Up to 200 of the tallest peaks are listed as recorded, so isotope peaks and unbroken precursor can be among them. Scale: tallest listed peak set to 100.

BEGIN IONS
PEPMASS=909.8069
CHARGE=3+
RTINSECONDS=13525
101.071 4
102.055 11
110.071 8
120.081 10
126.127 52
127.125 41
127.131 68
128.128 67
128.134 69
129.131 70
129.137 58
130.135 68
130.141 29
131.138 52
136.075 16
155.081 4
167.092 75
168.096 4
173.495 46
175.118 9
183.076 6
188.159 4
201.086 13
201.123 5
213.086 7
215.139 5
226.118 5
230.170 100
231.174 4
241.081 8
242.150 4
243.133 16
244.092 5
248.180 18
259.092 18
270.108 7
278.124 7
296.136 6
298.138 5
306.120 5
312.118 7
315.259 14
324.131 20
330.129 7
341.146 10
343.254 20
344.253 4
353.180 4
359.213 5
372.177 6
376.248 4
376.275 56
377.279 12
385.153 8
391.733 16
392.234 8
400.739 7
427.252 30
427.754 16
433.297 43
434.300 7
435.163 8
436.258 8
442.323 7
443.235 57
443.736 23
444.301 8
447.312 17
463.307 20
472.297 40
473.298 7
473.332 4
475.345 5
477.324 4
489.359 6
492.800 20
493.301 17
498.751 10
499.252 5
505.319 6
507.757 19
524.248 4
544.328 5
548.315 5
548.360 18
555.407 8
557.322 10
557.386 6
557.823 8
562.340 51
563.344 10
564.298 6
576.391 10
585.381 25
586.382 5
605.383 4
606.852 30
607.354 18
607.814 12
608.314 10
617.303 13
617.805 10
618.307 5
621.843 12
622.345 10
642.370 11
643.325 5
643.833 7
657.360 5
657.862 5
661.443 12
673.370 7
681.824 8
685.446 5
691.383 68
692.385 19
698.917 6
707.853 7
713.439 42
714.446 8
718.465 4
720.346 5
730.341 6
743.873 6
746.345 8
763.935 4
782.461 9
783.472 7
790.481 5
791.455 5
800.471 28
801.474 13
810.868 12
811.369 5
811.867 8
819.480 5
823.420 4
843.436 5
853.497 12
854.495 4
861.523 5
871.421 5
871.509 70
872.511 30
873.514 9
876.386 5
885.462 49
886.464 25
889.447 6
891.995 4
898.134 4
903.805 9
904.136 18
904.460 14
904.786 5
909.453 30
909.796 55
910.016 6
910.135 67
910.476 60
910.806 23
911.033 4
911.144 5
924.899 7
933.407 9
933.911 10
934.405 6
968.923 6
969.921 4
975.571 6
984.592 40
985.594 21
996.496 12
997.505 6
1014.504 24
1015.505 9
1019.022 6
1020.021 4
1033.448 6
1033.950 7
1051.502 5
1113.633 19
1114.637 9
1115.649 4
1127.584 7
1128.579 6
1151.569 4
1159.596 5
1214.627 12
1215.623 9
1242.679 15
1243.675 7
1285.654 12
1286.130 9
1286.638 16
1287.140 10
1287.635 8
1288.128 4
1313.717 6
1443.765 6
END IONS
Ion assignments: 376.275 y(1) +K(tmt), 433.297 y(2) +G, 562.340 y(3) +E, 691.383 y(4) +E, 885.462 y(5) +H(cam), 443.235 y(5) 2+, 1014.504 y(6) +E, 507.757 y(6) 2+, 1127.584 y(7) +L, 564.298 y(7) 2+, 1214.627 y(8) +S, 607.814 y(8) 2+, 1285.654 y(9) +A, 707.853 y(10) 2+ +E, 343.254 b(1) +(tmt)-L, 472.297 b(2) +E, 585.381 b(3) +L, 713.439 b(4) +Q, 800.471 b(5) +S, 871.509 b(6) +A, 984.592 b(7) +L, 1113.633 b(8) +E, 1242.679 b(9) +E, 1313.717 b(10) +A, 1019.022 b(16) 2+, 544.328 y(3)-H2O, 673.370 y(4)-H2O, 996.496 y(6)-H2O, 498.751 y(6)-H2O 2+, 782.461 b(5)-H2O, 853.497 b(6)-H2O, 315.259 a(1), 444.301 a(2), 557.386 a(3), 685.446 a(4), 903.805 prec-H2O 3+, 904.136 prec-NH3 3+, 183.076 internal EA-H2O, 201.086 internal EA, 201.123 internal SL, 215.139 internal EL-CO, 241.081 internal EE-H2O, 242.150 internal LQ, 243.133 internal EL, 259.092 internal EE, 296.136 internal EH(cam)-CO, 306.120 internal EH(cam)-H2O, 312.118 internal EEA-H2O, 324.131 internal EH(cam), 330.129 internal EEA, 372.177 internal LEE, 524.248 internal SLEH(cam), 101.071 imm(Q), 102.055 imm(E), 110.071 imm(H), 230.170 intact tag, 126.127 reporter ion, 127.125 reporter ion, 127.131 reporter ion, 128.128 reporter ion, 128.134 reporter ion, 129.131 reporter ion, 129.137 reporter ion, 130.135 reporter ion, 130.141 reporter ion, 131.138 reporter ion, 231.174 intact tag 13C, 377.279 y(1) 13C, 434.300 y(2) 13C, 443.736 y(5) 2+ 13C, 473.298 b(2) 13C, 499.252 y(6)-H2O 2+ 13C, 563.344 y(3) 13C, 586.382 b(3) 13C, 608.314 y(8) 2+ 13C, 692.385 y(4) 13C, 714.446 b(4) 13C, 801.474 b(5) 13C, 854.495 b(6)-H2O 13C, 872.511 b(6) 13C, 873.514 b(6) 13C2, 886.464 y(5) 13C, 985.594 b(7) 13C, 997.505 y(6)-H2O 13C, 1015.505 y(6) 13C, 1114.637 b(8) 13C, 1115.649 b(8) 13C2, 1128.579 y(7) 13C, 1215.623 y(8) 13C, 1243.675 b(9) 13C
Candidate: (tmt)-LELQSALEEAEASLEH(cam)EEGK(tmt)
How sure: fairly confident
Modifications: a TMT 6/10/11-plex tag on the N-terminus, carbamidomethylation on H16 and a TMT 6/10/11-plex tag on K20 | Molecular formula: C111[13C]8H193N27[15N]2O43 | Calculated mass: 2726.4016 Da | Precursor error: -1.0 ppm | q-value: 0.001 | Measured neutral mass: 2726.399 Da | Stretches of unproven order: none

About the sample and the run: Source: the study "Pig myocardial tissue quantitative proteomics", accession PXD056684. Sample from Sus scrofa domesticus. Recorded for this sample: strain: Large White; material: myocardial tissue. Proteins were proteolysed with trypsin. MS instrument: Orbitrap Fusion | fragmentation: HCD.